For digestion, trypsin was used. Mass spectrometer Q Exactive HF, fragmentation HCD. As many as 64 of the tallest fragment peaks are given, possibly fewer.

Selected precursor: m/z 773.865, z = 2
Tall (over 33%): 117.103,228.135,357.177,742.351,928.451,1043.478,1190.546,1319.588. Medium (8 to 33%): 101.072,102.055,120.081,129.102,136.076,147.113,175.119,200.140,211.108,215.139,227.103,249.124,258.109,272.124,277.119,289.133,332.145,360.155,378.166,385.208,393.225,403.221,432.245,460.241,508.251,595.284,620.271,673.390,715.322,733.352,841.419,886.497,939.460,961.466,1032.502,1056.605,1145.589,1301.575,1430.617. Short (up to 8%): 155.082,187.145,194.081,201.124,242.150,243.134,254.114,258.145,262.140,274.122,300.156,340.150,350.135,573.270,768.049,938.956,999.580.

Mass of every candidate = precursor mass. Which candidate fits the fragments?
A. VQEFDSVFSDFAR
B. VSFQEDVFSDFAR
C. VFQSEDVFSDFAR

Candidate A.

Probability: 0.99
Peak labels:
- 101.072: Q immonium
- 102.055: E immonium
- 120.081: F immonium
- 175.119: y1
- 200.140: a2
- 211.108: b2-NH3
- 228.135: b2
- 249.124: int EF-CO
- 258.109: int QE
- 277.119: int EF
- 340.150: b3-NH3
- 350.135: int FDS
- 357.177: b3
- 393.225: y3
- 508.251: y4
- 595.284: y5
- 715.322: y12-H2O++
- 742.351: y6
- 841.419: y7
- 928.451: y8
- 1043.478: y9
- 1190.546: y10
- 1301.575: b11
- 1319.588: y11
- 1430.617: y12-NH3